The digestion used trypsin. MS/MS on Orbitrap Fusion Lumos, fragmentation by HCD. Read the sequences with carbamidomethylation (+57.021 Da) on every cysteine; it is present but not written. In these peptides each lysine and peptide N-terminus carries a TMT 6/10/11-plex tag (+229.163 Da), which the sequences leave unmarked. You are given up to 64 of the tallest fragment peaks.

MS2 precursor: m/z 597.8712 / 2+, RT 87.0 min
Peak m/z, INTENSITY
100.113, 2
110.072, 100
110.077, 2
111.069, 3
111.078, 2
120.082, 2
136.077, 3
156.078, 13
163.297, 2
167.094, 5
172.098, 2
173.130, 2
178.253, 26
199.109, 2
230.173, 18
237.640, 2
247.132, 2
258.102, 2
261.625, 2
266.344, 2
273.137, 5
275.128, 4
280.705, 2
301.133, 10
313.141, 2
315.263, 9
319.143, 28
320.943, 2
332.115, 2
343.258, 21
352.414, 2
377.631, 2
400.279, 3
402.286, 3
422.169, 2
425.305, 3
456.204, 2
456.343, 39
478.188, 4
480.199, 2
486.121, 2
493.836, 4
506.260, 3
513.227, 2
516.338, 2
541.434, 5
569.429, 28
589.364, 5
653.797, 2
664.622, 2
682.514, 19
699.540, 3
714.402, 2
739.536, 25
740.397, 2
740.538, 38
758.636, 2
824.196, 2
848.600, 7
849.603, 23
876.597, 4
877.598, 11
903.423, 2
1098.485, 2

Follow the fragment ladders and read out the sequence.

The precursor's neutral mass is 1193.728 Da, given m/z 597.8712 and charge 2+.

In the y series, reading runs from the C-terminus and begins at water plus a proton (19.018):
y2 319.143: +300.125 = a gap that could be H + Y, or N + W
y3 456.204: +137.061 = H
y4 513.227: +57.023 = G
How far from the last y ion to MH+? 681.51 = an unread stretch

The b series is read from the N-terminus and starts from a proton (1.007):
b1 343.258: +342.251 = L/I with the terminal +229.16
b2 456.343: +113.085 = L/I
b3 569.429: +113.086 = L/I
b4 682.514: +113.085 = L/I
b5 739.536: +57.022 = G
b6 876.597: +137.061 = H
From the last b ion to the whole peptide (MH+, less water): 300.13 = a gap that could be H + Y, or N + W

Sequence with mass gaps: LLLLGH(300.125 Da). Any L could be I.

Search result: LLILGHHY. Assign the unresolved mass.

300.125 Da is HY, whose residues add up to 300.122.
Its calculated mass is 1193.712 Da, and the precursor gives 1193.728.

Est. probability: 98%
Fragment matches: y_2 = 319.143 | y_3 = 456.204 | y_4 = 513.227 | b_1 = 343.258 | b_2 = 456.343 | b_3 = 569.429 | b_4 = 682.514 | b_5 = 739.536 | b_6 = 876.597 | y_2-H2O = 301.133 | a_1 = 315.263 | a_3 = 541.434 | a_6 = 848.600 | internal HH-CO = 247.132 | internal HH = 275.128 | imm. H = 110.072 | imm. Y = 136.077 | cleaved tag = 230.173